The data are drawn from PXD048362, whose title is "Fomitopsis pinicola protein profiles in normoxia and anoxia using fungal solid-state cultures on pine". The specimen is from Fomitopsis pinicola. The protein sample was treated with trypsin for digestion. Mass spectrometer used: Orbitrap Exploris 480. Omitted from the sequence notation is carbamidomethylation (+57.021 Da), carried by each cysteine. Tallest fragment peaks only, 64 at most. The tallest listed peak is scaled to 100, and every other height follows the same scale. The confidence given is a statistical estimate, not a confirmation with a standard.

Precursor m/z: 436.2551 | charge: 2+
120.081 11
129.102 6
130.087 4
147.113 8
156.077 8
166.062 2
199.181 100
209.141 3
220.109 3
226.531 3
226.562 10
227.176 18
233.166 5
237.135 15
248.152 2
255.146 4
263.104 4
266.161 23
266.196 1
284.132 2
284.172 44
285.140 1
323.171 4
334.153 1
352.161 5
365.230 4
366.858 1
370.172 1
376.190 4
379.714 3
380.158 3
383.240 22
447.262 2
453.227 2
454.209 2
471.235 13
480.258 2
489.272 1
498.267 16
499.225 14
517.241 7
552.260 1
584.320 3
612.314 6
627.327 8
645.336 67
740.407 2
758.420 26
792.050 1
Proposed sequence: LLFDVHK (strong)
Elemental formula: C42H66N10O10; Calculated monoisotopic mass: 870.4963 Da; Explained intensity: 80%; Cleavages seen: 6 of 6; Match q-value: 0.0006; Observed mass: 870.496 Da
Ions assigned: {"199.181": "a2", "645.336": "y5", "284.172": "y2", "758.420": "y6", "266.161": "y2-H2O", "383.240": "y3", "227.176": "b2", "498.267": "y4", "237.135": "int VH", "120.081": "F immonium", "147.113": "y1", "627.327": "y5-H2O", "129.102": "y1-H2O", "352.161": "int DVH", "365.230": "y3-H2O", "376.190": "int LFD", "323.171": "y5(2+)", "130.087": "y1-NH3", "263.104": "int FD", "379.714": "y6(2+)", "209.141": "int VH-CO", "740.407": "y6-H2O", "480.258": "y4-H2O", "489.272": "b4"}